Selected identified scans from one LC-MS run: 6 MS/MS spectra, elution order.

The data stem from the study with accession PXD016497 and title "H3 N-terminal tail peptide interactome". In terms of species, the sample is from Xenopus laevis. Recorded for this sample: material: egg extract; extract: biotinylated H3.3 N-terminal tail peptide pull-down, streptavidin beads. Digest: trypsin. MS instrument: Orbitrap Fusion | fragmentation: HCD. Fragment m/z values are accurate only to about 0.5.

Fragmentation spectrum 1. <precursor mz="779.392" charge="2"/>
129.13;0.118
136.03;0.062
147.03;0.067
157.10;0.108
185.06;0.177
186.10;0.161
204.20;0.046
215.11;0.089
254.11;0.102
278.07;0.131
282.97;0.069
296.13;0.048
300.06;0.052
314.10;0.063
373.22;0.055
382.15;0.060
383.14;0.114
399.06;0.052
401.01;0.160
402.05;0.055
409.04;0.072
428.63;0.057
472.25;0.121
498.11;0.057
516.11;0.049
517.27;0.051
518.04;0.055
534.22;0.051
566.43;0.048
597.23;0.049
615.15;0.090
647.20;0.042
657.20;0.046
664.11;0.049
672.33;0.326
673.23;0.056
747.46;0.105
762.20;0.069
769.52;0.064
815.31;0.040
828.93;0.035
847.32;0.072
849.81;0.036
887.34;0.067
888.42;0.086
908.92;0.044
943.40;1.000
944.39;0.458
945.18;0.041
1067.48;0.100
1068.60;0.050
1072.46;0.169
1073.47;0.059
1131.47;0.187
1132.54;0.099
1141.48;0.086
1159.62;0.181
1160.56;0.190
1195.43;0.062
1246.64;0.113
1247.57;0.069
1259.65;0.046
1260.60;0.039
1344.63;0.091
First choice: VDPSSEPVTETIQR - 0.99
Interpreted peaks:
157.10,y1-H2O
215.11,b2
382.15,b4-NH3
399.06,b4
472.25,y8++
517.27,y4
597.23,b6-H2O
615.15,b6
672.33,y12++
747.46,y6
943.40,y8
944.39,y8 isotope
1072.46,y9
1073.47,y9 isotope
1159.62,y10
1246.64,y11
1247.57,y11 isotope

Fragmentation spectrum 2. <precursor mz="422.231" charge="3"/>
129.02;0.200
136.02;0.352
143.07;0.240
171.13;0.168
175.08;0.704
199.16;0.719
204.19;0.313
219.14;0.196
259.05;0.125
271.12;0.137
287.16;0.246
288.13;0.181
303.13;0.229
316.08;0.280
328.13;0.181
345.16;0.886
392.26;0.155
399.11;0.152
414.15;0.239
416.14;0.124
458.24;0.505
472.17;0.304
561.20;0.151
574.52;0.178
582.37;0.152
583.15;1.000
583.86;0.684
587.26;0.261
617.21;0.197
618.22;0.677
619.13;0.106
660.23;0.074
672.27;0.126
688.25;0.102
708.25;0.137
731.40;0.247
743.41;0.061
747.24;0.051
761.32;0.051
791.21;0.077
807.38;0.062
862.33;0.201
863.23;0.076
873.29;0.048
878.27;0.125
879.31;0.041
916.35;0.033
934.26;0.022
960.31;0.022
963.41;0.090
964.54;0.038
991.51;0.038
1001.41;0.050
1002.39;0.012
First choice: VFRACTELGIR - 0.99
Interpreted peaks:
175.08,y1
219.14,a2
271.12,y2-NH3
288.13,y2
328.13,y3-NH3
345.16,y3
416.14,precursor-H2O+++
458.24,y4
583.15,y10++
587.26,y5
660.23,b6-H2O
688.25,y6
791.21,y7
807.38,b7
862.33,y8
863.23,y8 isotope
960.31,b9-NH3
1001.41,y9-NH3
1002.39,y9-NH3 isotope

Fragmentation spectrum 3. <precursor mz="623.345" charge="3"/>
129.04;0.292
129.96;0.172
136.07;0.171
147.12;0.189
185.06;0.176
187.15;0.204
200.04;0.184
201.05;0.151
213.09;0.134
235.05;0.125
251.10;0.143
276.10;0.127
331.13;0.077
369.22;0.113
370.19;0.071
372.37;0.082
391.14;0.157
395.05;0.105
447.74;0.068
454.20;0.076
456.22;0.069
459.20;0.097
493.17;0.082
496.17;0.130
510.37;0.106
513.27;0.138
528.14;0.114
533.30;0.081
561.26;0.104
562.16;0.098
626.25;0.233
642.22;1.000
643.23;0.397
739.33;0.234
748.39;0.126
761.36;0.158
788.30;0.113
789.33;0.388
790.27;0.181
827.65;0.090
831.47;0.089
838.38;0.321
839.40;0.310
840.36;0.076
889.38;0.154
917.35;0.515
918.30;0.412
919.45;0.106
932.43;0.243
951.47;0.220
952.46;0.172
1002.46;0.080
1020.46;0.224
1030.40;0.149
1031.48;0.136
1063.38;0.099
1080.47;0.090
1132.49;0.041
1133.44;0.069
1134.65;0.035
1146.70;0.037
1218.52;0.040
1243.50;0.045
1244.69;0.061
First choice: RVLSGEFQIVNPHLMK - 0.99
Interpreted peaks:
129.04,a1 or y1-H2O
147.12,y1
185.06,b3++
369.22,b3
391.14,y3
395.05,b7++
456.22,b4
459.20,b8++
496.17,b5-NH3
513.27,b5
528.14,y4
642.22,b6
643.23,b6 isotope
739.33,y6
761.36,a7
789.33,b7
790.27,b7 isotope
838.38,y7
917.35,b8
951.47,y8
1002.46,a9
1030.40,b9
1243.50,b11

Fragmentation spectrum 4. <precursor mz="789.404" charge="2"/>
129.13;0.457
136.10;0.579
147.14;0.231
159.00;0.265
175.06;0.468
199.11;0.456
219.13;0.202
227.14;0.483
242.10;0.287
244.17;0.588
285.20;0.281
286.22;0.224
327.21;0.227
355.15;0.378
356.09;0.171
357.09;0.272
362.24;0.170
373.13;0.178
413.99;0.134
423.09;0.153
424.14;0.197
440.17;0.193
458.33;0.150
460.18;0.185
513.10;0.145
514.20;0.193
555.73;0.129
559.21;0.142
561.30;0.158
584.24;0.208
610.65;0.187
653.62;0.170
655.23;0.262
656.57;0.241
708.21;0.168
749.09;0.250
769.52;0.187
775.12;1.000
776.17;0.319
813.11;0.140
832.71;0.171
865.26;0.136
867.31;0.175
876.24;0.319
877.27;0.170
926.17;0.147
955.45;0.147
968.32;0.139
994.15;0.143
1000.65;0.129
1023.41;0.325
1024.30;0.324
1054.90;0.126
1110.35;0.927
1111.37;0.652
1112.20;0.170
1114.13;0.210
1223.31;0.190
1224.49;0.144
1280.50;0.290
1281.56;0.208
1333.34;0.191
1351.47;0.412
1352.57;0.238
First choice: ILAGLSFTPEMQDR - 0.99
Interpreted peaks:
175.06,y1
199.11,a2
227.14,b2
327.21,a4
355.15,b4
440.17,a5
555.73,y9++
775.12,y6
776.17,y6 isotope
876.24,y7
877.27,y7 isotope
1023.41,y8
1110.35,y9
1111.37,y9 isotope
1280.50,y11
1281.56,y11 isotope
1351.47,y12
1352.57,y12 isotope

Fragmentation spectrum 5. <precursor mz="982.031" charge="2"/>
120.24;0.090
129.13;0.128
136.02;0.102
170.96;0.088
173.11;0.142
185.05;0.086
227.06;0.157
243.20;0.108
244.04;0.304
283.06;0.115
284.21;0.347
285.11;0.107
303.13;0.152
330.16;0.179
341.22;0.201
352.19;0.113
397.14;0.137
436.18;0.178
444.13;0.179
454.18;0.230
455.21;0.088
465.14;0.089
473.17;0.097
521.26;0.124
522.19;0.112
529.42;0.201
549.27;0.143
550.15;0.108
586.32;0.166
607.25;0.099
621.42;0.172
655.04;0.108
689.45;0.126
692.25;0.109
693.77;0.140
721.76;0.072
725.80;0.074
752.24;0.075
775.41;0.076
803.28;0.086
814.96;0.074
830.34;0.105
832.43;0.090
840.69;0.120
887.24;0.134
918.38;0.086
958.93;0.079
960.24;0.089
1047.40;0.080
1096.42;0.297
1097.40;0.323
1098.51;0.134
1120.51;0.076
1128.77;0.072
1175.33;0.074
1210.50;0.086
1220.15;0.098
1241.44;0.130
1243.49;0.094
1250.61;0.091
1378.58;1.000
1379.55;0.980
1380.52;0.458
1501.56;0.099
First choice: GLLSTLPANPLAQTYEFK - 0.90
Interpreted peaks:
120.24,imm. F
129.13,y1-H2O
136.02,imm. Y
170.96,b2
284.21,b3
444.13,a5
454.18,b5-H2O
455.21,b5-H2O isotope
586.32,y4
840.69,y15++
1096.42,y9
1120.51,a12
1210.50,y10
1378.58,y12
1379.55,y12 isotope

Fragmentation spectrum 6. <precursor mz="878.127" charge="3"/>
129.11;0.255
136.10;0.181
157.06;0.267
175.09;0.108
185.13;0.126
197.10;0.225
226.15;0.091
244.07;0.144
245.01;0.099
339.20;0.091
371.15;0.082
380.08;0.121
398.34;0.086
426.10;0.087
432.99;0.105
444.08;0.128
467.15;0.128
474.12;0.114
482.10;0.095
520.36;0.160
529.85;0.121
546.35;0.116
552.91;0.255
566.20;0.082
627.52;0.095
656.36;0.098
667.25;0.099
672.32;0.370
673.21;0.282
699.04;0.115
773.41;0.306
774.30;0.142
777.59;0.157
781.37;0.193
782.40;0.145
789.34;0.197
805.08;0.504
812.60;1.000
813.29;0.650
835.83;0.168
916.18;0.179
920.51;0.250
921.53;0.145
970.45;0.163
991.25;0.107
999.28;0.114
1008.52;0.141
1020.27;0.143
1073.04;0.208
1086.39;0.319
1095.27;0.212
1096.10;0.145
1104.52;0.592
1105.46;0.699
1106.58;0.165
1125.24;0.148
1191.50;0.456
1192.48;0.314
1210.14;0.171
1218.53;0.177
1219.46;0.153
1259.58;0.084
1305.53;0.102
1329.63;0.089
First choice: GVSLSPGPGASVTSMLSPSFTPTSVIR - 0.90
Interpreted peaks:
129.11,a2
157.06,b2
175.09,y1
226.15,b3-H2O
244.07,b3
426.10,b5-H2O
444.08,b5
474.12,y4
552.91,y10++
672.32,y6
773.41,y7
774.30,y7 isotope
812.60,y15++
813.29,b18++
920.51,y8
921.53,y8 isotope
1095.27,y22++
1104.52,y10
1191.50,y11
1192.48,y11 isotope